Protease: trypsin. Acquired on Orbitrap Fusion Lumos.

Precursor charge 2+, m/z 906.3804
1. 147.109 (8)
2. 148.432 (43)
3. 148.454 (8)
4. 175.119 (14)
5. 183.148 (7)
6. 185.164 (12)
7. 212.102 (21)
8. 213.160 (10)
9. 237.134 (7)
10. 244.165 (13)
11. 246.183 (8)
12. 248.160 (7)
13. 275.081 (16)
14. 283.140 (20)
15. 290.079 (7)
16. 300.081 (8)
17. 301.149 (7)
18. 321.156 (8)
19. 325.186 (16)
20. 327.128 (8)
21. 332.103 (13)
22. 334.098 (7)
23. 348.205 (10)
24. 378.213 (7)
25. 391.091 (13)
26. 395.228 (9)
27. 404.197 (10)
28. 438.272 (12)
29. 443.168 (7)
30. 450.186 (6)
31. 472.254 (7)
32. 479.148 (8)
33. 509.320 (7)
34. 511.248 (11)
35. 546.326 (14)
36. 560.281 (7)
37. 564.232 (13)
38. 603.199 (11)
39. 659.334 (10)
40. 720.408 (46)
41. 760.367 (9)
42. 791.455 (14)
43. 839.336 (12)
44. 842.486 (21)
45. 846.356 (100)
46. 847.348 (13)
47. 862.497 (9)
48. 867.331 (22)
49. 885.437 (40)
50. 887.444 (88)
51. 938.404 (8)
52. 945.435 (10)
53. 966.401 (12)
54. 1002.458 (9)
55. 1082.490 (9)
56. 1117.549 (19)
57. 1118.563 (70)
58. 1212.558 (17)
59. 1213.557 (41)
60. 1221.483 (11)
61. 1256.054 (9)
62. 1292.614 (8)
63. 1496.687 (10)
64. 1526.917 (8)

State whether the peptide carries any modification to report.
Yes, record carbamidomethylation on C3, carbamidomethylation on C12 and carbamidomethylation on C13.

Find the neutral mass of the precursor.
First m/z − 1.00728, then × 2: 1810.746 Da.

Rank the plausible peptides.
{"DDC[Carbamidomethyl]EPIHVPGQC[Carbamidomethyl]C[Carbamidomethyl]PK": 0.99}

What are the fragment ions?
846.356 is y(7), 867.331 is b(7), 283.140 is int PGQ, 244.165 is y(2), 564.232 is y(4), 391.091 is b(3), 839.336 is a(7), 966.401 is b(8), 603.199 is int PGQC[Carbamidomethyl]C[Carbamidomethyl], 945.435 is y(8), 348.205 is int PIH, 404.197 is y(3), 1082.490 is y(9), 1292.614 is y(11), 938.404 is a(8), 443.168 is int PGQC[Carbamidomethyl]

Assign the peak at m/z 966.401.
The peak at m/z 966.401 is b(8): the first 8 residues (DDCEPIHV), charge 1+.